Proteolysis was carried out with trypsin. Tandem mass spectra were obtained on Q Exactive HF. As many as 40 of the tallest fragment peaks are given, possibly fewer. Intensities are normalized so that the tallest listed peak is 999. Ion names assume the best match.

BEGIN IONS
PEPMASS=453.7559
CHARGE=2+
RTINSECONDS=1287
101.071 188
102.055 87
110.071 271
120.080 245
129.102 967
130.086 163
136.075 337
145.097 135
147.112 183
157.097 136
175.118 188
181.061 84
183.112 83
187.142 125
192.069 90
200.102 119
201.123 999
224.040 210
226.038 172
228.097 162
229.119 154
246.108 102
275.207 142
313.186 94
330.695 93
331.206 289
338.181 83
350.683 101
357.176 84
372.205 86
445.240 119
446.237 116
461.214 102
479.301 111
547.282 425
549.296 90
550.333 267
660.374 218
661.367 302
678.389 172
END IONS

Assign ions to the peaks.
imm Q = 101.071, imm F = 120.080, y1-H2O+ = 129.102, y1-NH3+ = 130.086, y1+ = 147.112, a2+ = 201.123, b2+ = 229.119, y2+ = 275.207, LQA internal = 313.186, b3+ = 357.176, parent-NH3++ = 445.240, y4+ = 479.301, y5+ = 550.333, y6-NH3+ = 661.367, y6+ = 678.389

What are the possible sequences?
1. DLQAGFKK - 99%

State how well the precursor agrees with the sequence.
The deviation from the calculated m/z of 453.7558 is +0.2 ppm.

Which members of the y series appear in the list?
y1, y2, y4, y5 and y6.

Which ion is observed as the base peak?
The ion observed at m/z 201.123 is a2+. It represents the first 2 residues (DL), charge 1+, minus CO.